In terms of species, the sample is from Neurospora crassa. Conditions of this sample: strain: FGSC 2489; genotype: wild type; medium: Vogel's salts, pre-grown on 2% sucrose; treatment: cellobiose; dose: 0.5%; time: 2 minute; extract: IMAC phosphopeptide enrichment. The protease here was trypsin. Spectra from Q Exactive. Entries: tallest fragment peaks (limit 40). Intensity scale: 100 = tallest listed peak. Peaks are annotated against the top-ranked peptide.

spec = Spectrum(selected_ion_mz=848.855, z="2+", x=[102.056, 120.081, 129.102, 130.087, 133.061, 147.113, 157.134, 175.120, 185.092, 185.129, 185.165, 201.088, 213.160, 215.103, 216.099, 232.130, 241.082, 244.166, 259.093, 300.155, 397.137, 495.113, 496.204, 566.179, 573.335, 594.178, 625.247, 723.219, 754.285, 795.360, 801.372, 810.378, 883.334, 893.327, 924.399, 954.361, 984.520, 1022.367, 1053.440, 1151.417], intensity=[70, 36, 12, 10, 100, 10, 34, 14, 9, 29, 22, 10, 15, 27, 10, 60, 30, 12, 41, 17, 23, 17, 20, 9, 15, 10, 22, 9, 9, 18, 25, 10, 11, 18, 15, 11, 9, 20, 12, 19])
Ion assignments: y1 +R (175.120); b5 (594.178); b6 +E (723.219); b5-H3PO4 (496.204); b6-H3PO4 (625.247); a2 (185.092); immonium E (102.056)
Proposed sequence: DPAET(ph)EDEAEILER
ID confidence: doubtful
Measured neutral mass: 1695.695 Da